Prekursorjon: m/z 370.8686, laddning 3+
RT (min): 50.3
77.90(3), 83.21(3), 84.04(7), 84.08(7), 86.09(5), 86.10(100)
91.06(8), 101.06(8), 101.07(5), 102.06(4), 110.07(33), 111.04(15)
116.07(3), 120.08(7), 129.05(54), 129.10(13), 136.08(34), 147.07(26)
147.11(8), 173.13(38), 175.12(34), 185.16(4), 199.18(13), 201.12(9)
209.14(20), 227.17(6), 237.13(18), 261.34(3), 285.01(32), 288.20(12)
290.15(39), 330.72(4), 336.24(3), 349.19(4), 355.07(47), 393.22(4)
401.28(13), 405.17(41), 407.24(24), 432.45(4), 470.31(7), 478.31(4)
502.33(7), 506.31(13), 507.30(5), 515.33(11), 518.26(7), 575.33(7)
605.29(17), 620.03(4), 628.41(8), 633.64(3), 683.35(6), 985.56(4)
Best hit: HVLGVSLDDR [0.99]
Modified residues: none | Theoretical neutral mass: 1109.5829 Da | Precursor mass error: +0.9 ppm | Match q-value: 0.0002 | Measured neutral mass: 1109.584 Da | Residues the ladder does not order: H1-V2, L3-G4
Peak annotations: 86.10 (immonium L/I) | 110.07 (immonium H) | 173.13 (SL-CO internal) | 175.12 (y(1)) | 201.12 (SL internal) | 209.14 (a(2)) | 237.13 (b(2)) | 290.15 (y(2)) | 405.17 (y(3)) | 407.24 (b(4)) | 478.31 (a(5)) | 506.31 (b(5)) | 518.26 (y(4)) | 575.33 (b(6)-H2O) | 605.29 (y(5))

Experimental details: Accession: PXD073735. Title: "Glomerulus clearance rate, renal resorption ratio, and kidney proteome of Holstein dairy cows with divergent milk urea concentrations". In terms of species, the sample is from Bos taurus. Conditions of this sample: strain: German Holstein; material: kidney cortex and medulla; medium: total mixed ration, 15% crude protein. The protein sample was treated with trypsin for digestion. Instrument for these spectra: Q Exactive HF.